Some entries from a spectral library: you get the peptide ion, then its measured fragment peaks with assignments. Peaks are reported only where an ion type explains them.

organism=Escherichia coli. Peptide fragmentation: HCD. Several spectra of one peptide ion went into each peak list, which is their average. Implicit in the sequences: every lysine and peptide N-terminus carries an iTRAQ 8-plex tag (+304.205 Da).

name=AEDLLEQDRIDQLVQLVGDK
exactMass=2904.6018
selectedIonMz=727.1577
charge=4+
    mz: 101.072, height: 45, ann: imm. Q
    mz: 102.056, height: 39, ann: imm. E
    mz: 305.211, height: 58, ann: whole tag
    mz: 451.317, height: 96, ann: y1
    mz: 566.351, height: 17, ann: y2
    mz: 620.317, height: 24, ann: b3
    mz: 623.367, height: 88, ann: y3
    mz: 722.433, height: 46, ann: y4
    mz: 733.402, height: 20, ann: b4
    mz: 801.922, height: 44, ann: b11 2+
    mz: 865.949, height: 100, ann: b12 2+
    mz: 922.492, height: 61, ann: b13 2+
    mz: 972.028, height: 37, ann: b14 2+
    mz: 1036.056, height: 28, ann: b15 2+
    mz: 1036.560, height: 42, ann: b15 2+ isotope
Estimated confidence: very strong, 99%

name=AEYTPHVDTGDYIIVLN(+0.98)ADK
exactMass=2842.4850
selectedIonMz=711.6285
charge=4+
    mz: 102.057, height: 13, ann: imm. E
    mz: 110.073, height: 89, ann: imm. H
    mz: 136.077, height: 55, ann: imm. Y
    mz: 305.213, height: 29, ann: whole tag
    mz: 376.248, height: 11, ann: b1
    mz: 451.320, height: 85, ann: y1
    mz: 502.265, height: 16, ann: b6 2+
    mz: 551.800, height: 14, ann: b7 2+
    mz: 566.349, height: 23, ann: y2
    mz: 609.307, height: 13, ann: b8 2+
    mz: 637.388, height: 15, ann: y3
    mz: 745.863, height: 100, ann: b11 2+
    mz: 752.414, height: 54, ann: y4
    mz: 769.411, height: 16, ann: b4
    mz: 827.396, height: 64, ann: b12 2+
    mz: 865.499, height: 18, ann: y5
    mz: 883.939, height: 22, ann: b13 2+
Estimated confidence: very strong, 99%